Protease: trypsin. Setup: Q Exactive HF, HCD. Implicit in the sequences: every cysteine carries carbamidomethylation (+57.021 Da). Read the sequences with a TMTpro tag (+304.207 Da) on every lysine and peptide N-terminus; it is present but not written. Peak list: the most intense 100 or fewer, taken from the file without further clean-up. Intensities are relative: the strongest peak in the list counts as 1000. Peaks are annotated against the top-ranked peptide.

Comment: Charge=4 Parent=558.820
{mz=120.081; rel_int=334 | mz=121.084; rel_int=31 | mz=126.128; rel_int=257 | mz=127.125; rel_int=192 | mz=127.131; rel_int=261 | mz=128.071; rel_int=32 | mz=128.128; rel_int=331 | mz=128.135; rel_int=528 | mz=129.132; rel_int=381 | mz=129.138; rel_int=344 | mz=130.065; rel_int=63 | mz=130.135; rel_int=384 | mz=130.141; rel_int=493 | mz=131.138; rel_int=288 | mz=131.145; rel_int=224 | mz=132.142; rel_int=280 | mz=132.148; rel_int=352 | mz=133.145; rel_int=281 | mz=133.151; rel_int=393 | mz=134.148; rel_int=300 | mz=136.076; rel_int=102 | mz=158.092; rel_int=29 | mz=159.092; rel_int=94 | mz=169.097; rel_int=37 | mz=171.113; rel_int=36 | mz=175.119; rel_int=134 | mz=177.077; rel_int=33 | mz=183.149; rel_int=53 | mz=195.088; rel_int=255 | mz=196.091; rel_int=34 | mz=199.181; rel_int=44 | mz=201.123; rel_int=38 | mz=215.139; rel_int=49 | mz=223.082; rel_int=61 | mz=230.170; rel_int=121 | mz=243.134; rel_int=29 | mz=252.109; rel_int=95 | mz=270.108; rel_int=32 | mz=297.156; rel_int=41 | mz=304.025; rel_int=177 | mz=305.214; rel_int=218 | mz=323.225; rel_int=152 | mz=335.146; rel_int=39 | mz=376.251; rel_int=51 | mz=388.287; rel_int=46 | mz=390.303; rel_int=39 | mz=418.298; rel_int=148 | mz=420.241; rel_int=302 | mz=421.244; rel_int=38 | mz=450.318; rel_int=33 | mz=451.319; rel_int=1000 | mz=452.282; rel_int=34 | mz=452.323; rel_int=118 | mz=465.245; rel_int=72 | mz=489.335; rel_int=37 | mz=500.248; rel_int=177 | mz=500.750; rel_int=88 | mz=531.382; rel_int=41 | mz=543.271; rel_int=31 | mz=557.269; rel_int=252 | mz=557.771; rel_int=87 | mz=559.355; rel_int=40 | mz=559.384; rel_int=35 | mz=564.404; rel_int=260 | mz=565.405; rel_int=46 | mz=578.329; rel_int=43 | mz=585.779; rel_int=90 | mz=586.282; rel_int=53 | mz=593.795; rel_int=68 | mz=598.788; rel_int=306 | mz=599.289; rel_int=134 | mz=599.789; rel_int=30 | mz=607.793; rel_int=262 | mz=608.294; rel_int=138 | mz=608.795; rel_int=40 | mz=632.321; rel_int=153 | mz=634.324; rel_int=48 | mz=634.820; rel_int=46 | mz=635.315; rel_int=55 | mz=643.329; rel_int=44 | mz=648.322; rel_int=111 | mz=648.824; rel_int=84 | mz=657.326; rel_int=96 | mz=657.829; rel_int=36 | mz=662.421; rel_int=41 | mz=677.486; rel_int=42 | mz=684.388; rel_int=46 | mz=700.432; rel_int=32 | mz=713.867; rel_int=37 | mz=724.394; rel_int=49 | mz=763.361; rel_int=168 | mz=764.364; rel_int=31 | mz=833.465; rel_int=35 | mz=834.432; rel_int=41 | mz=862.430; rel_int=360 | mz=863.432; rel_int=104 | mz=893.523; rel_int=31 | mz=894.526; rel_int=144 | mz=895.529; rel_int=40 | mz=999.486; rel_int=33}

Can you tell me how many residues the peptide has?
The peptide is 14 residues long.

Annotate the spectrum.
- 451.319: y1+
- 128.135: tag reporter
- 130.141: tag reporter
- 133.151: tag reporter
- 130.135: tag reporter
- 129.132: tag reporter
- 862.430: b5+
- 132.148: tag reporter
- 129.138: tag reporter
- 128.128: tag reporter
- 598.788: b8-H2O++
- 420.241: b1+
- 134.148: tag reporter
- 131.138: tag reporter
- 133.145: tag reporter
- 132.142: tag reporter
- 607.793: b8++
- 127.131: tag reporter
- 564.404: y2+
- 126.128: tag reporter
- 131.145: tag reporter
- 305.214: cleaved tag
- 127.125: tag reporter
- 500.248: b6++
- 763.361: b4+
- 632.321: b3+
- 608.294: b8++ isotope
- 599.289: b8-H2O++ isotope
- 452.323: y1+ isotope
- 648.322: b9-H2O++
- 863.432: b5+ isotope
- 657.326: b9++
- 252.109: internal HN
- 500.750: b6++ isotope
- 648.824: b9-H2O++ isotope
- 215.139: internal LE-CO
- 565.405: y2+ isotope
- 677.486: y3+
- 834.432: a5+
- 608.795: b8++ 2nd isotope
- 421.244: b1+ isotope
- 201.123: internal TV
- 713.867: b10++
- 657.829: b9++ isotope
- 999.486: b6+
- 764.364: b4+ isotope
- 599.789: b8-H2O++ 2nd isotope
- 243.134: internal LE

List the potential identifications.
DPDMVHNTVLELIK
Posterior probability: 0.99

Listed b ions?
b1, b3, b4, b5, b6, b8, b9 and b10.

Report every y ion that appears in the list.
y1, y2 and y3.

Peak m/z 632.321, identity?
m/z 632.321 is due to b3+, that is, the first 3 residues (DPD), charge 1+.

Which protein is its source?
2,4-dienoyl-CoA reductase [(3E)-enoyl-CoA-producing], mitochondrial (Decr1, Q64591), residues 120 to 133.